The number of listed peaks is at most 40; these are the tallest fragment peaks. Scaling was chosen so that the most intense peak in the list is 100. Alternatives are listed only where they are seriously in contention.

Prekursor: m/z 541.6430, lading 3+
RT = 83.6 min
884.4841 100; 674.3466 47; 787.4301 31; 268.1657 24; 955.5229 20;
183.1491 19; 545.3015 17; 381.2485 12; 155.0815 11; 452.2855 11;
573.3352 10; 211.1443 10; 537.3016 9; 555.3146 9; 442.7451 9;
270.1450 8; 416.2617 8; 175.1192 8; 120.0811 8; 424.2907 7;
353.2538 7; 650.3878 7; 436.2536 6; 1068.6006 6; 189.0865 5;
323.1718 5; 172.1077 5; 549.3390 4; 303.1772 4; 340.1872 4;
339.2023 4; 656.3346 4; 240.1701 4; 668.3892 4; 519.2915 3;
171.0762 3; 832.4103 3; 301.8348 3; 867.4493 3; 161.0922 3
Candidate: TSVPGLLAPLEELQR
ID confidence: high, 99%
Mods: none
Molecular formula: C72H123N19O23
Monoisotopic mass: 1621.9039 Da
Precursor error: +2.0 ppm
Explained intensity: 86%
Bonds covered: 10 of 14
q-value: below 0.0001
Protein: Protein phosphatase methylesterase 1 (SMACR_00231, A0A8S9A1D1)
Species: Sordaria macrospora
Observed mass: 1621.907 Da
Identified fragments: 155.0815 (int PG) | 161.0922 (a(2)) | 171.0762 (b(2)-H2O) | 175.1192 (y(1)) | 183.1491 (int PL-CO) | 189.0865 (b(2)) | 211.1443 (int PL) | 268.1657 (int PGL) | 270.1450 (b(3)-H2O) | 303.1772 (y(2)) | 340.1872 (int PLE) | 381.2485 (int PGLL) | 416.2617 (y(3)) | 442.7451 (y(7)++) | 452.2855 (int PGLLA) | 537.3016 (b(6)-H2O) | 545.3015 (y(4)) | 549.3390 (int PGLLAP) | 555.3146 (b(6)) | 650.3878 (b(7)-H2O) | 656.3346 (y(5)-H2O) | 668.3892 (b(7)) | 674.3466 (y(5)) | 787.4301 (y(6)) | 867.4493 (y(7)-NH3) | 884.4841 (y(7)) | 955.5229 (y(8)) | 1068.6006 (y(9))

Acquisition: The sample under study is from Sordaria macrospora. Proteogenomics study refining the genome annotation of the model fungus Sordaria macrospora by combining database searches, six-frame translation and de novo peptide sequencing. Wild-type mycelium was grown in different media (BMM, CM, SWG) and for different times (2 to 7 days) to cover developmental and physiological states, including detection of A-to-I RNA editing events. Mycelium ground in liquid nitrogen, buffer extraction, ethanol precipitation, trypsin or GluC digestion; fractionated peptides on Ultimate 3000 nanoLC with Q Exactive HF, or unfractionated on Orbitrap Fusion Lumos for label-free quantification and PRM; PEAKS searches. Recorded for this sample: strain: R19027 (wild type); genotype: wild type; genome: PRJNA391581; material: mycelium; time: 7 days; medium: BMM liquid medium; method: trypsin digestion, pH 8. Proteins were subjected to digestion with trypsin.